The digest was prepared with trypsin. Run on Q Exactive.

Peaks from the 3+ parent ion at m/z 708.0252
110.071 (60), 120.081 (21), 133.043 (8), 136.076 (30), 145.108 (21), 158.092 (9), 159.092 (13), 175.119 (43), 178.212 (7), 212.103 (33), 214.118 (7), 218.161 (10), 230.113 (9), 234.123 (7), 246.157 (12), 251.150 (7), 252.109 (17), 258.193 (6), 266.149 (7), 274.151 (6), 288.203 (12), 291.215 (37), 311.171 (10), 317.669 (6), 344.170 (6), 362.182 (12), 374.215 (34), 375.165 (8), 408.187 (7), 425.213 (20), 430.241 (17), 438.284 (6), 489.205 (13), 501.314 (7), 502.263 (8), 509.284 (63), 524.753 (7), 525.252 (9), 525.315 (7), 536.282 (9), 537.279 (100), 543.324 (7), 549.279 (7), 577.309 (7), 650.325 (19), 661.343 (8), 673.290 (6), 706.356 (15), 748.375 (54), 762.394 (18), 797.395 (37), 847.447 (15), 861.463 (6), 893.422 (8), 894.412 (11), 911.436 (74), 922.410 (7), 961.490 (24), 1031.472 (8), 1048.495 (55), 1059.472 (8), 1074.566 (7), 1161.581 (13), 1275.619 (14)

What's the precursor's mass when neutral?
That works out to 2121.054 Da: (m/z − 1.00728) × 3.

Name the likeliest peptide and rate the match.
[iTRAQ4plex]-TAGYPNVNIHNFTTSWR (0.99)

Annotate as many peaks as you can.
175.119 [y1], 549.279 [y4], 650.325 [y5], 797.395 [y6], 911.436 [y7], 1048.495 [y8], 524.753 [y8^2+], 1161.581 [y9], 1275.619 [y10], 246.157 [b1], 374.215 [b3], 537.279 [b4], 748.375 [b6], 847.447 [b7], 961.490 [b8], 1074.566 [b9], 158.092 [y1-NH3], 344.170 [y2-NH3], 893.422 [y7-H2O], 894.412 [y7-NH3], 1031.472 [y8-NH3], 218.161 [a1], 509.284 [a4], 212.103 [int PN], 214.118 [int NV], 251.150 [int IH], 252.109 [int HN], 311.171 [int PNV], 375.165 [int YPN], 425.213 [int PNVN], 110.071 [immonium H], 120.081 [immonium F], 136.076 [immonium Y], 159.092 [immonium W], 145.108 [intact tag], 525.252 [y8^2+ isotope]